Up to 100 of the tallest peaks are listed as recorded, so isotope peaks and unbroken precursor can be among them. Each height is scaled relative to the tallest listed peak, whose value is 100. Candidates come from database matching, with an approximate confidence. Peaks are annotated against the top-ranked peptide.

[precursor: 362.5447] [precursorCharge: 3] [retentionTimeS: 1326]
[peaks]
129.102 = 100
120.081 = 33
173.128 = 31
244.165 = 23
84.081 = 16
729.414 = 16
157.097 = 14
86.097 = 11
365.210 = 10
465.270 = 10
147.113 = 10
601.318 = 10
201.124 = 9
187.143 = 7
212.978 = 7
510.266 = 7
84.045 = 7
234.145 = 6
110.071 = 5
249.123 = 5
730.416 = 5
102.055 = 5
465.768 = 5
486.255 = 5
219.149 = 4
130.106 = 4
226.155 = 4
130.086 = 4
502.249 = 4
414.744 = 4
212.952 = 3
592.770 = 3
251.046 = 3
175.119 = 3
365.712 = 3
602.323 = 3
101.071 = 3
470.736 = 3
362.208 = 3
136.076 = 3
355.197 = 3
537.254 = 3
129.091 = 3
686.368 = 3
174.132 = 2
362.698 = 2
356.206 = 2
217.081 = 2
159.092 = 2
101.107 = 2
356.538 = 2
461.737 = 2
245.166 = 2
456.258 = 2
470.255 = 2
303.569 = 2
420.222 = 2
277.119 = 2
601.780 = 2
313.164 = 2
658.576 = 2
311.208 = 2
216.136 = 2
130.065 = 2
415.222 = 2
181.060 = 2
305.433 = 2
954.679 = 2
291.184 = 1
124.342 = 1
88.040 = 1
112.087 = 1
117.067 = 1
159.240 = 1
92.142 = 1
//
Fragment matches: y1+ = 147.113, y2+ = 244.165, y4+ = 502.249, y5+ = 601.318, y6+ = 729.414, y6++ = 365.210, y7++ = 414.744, y8++ = 465.270, b2+ = 157.097, b9++ = 470.255, y1-NH3+ = 130.086, y2-H2O+ = 226.155, y3-H2O+ = 355.197, y6-H2O++ = 356.206, y8-H2O++ = 456.258, a2+ = 129.102, int VT-CO = 173.128, int VT = 201.124, int KVEE = 486.255, imm E-H2O = 84.045, imm K-NH3 = 84.081, imm K = 101.107, imm E = 102.055, a2+ isotope = 130.106, int VT-CO isotope = 174.132, y2+ isotope = 245.166, y6++ isotope = 365.712, y8++ isotope = 465.768, y5+ isotope = 602.323, y6+ isotope = 730.416
Assignment: GVTVKVEEPK, 0.99
Formula: C48H84N12O16 | Calculated monoisotopic mass: 1084.6128 Da | Error: -0.5 ppm | Backbone bonds with an ion: 7 of 9 | Source protein: ADP-ribose glycohydrolase MACROD1 (MACROD1, Q2KHU5) | Precursor neutral mass: 1084.612 Da

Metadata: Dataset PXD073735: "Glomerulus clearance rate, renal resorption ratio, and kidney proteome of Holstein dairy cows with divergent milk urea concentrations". Sample organism: Bos taurus. Experimental condition: strain: German Holstein; material: kidney cortex and medulla; medium: total mixed ration, 15% crude protein. Peptides were produced with trypsin as the protease. Acquisition was done on Q Exactive HF.